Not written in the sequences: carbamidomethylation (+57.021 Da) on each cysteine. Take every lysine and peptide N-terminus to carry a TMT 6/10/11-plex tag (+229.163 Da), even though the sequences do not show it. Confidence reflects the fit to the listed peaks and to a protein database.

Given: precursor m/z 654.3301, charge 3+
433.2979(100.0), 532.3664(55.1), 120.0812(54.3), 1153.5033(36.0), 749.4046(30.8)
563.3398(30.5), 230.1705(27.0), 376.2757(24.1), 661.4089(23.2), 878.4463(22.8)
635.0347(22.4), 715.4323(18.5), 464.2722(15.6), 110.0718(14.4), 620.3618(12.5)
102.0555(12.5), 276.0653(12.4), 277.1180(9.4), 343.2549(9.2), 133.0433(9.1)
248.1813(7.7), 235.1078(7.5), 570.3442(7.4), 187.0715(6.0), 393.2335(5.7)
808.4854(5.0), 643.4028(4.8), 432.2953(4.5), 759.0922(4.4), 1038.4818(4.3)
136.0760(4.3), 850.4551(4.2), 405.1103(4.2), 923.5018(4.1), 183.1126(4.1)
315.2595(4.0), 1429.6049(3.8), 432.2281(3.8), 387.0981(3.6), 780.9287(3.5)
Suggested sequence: YAVGEECDFEVGK (prob. 99%)
PTMs: only the fixed ones
Calculated mass: 1959.9654 Da
Backbone bonds with an ion: 12 of 12
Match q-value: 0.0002
Protein match: Tyrosine-protein kinase BAZ1B (Baz1b, A6J0E2)
Position in protein: 114-126
Observed mass: 1959.968 Da
Stretches of unproven order: none
Explained peaks:
433.2979(100.0) y2+, 532.3664(55.1) y3+, 120.0812(54.3) immonium F, 1153.5033(36.0) b8+, 749.4046(30.8) b5+
563.3398(30.5) b3+, 230.1705(27.0) whole tag, 376.2757(24.1) y1+, 661.4089(23.2) y4+, 878.4463(22.8) b6+
635.0347(22.4) ?, 715.4323(18.5) ?, 464.2722(15.6) b2+, 110.0718(14.4) ?, 620.3618(12.5) b4+
102.0555(12.5) immonium E, 276.0653(12.4) CD internal, 277.1180(9.4) FE internal, 343.2549(9.2) ?, 133.0433(9.1) immonium C(cam)
248.1813(7.7) ?, 235.1078(7.5) ?, 570.3442(7.4) ?, 187.0715(6.0) GE internal, 393.2335(5.7) b1+
808.4854(5.0) y5+, 643.4028(4.8) y4-H2O+, 432.2953(4.5) ?, 759.0922(4.4) ?, 1038.4818(4.3) b7+
136.0760(4.3) immonium Y, 850.4551(4.2) a6+, 405.1103(4.2) ECD internal, 923.5018(4.1) y6+, 183.1126(4.1) ?
315.2595(4.0) ?, 1429.6049(3.8) b10+, 432.2281(3.8) ?, 387.0981(3.6) ECD-H2O internal, 780.9287(3.5) ?

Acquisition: The material is from Rattus norvegicus. The sample: material: adenohypophysis; multiplexed conditions: negative control and GnRH (gonadorelin) treated. Digestion: trypsin. For these measurements the instrument was Q Exactive HF and fragmentation was done by HCD.